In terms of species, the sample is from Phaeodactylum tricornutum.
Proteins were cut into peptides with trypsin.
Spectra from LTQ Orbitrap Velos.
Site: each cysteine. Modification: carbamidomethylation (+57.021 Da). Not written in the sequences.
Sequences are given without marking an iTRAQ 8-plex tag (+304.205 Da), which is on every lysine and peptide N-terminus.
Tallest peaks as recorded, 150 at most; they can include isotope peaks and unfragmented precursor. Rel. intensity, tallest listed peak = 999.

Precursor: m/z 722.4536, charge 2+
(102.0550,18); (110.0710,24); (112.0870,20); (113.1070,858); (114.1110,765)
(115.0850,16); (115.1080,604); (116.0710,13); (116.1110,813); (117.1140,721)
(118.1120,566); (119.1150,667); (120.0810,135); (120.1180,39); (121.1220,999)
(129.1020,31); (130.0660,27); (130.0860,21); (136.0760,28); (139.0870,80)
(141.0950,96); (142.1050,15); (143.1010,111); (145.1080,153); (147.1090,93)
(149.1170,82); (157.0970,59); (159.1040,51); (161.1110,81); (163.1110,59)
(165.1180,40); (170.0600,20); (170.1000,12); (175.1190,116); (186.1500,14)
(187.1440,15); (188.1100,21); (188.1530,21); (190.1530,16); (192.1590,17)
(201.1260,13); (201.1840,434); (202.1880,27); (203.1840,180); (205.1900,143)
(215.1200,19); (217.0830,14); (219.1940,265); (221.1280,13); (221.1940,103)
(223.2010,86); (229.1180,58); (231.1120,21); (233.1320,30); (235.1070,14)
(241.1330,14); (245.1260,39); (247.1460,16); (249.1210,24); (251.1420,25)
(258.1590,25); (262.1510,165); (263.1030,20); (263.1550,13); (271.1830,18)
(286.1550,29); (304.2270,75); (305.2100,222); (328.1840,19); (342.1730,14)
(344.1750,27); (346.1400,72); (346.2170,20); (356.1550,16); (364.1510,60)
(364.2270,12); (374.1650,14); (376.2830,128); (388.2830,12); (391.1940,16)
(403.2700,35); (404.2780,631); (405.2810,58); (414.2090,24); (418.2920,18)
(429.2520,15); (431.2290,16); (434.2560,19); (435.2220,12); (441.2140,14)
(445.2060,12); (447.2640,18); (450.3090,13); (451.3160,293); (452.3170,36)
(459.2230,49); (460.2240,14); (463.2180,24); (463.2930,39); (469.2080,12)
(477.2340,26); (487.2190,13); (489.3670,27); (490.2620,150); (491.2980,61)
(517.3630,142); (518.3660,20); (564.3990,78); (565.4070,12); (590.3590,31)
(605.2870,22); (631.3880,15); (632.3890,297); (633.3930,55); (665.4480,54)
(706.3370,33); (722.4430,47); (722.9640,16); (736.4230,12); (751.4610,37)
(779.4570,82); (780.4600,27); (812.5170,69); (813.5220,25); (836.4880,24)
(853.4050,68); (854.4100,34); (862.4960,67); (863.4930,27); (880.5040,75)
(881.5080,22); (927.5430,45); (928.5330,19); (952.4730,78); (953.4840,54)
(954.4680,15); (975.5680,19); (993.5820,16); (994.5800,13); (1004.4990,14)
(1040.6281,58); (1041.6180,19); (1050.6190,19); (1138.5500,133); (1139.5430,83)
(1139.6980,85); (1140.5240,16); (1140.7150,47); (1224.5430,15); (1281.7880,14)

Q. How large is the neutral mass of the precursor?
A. It is 1442.893 Da, since (m/z − 1.00728) × 2 gives that value.

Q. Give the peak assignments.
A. 451.3160 (y1), 564.3990 (y2), 665.4480 (y3), 812.5170 (y4), 927.5430 (y5), 1040.6281 (y6), 404.2780 (b1), 517.3630 (b2), 632.3890 (b3), 779.4570 (b4), 880.5040 (b5), 993.5820 (b6), 862.4960 (b5-18), 975.5680 (b6-18), 376.2830 (a1), 489.3670 (a2), 751.4610 (a4), 346.1400 (int(DFT-18)), 364.1510 (int(DFT)), 477.2340 (int(IDFT)), 305.2100 (whole tag), 113.1070 (tag reporter), 114.1110 (tag reporter), 115.1080 (tag reporter), 116.1110 (tag reporter), 117.1140 (tag reporter), 118.1120 (tag reporter), 119.1150 (tag reporter), 120.1180 (tag reporter), 121.1220 (tag reporter), 405.2810 (b1 13C), 452.3170 (y1 13C), 518.3660 (b2 13C), 565.4070 (y2 13C), 633.3930 (b3 13C), 780.4600 (b4 13C), 813.5220 (y4 13C), 863.4930 (b5-18 13C), 881.5080 (b5 13C), 994.5800 (b6 13C)

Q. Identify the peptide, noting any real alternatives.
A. VIDFTIK
Assignment confidence: confident
Runners-up: none in contention

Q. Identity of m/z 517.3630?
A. m/z 517.3630 corresponds to b2, i.e. the first 2 residues (VI), charge 1+.

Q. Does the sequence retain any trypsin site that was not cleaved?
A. Zero missed sites.

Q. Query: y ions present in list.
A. y1, y2, y3, y4, y5 and y6.

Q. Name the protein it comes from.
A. ATP synthase subunit delta, chloroplastic (atpD, A0T0F0), residues 165 to 171.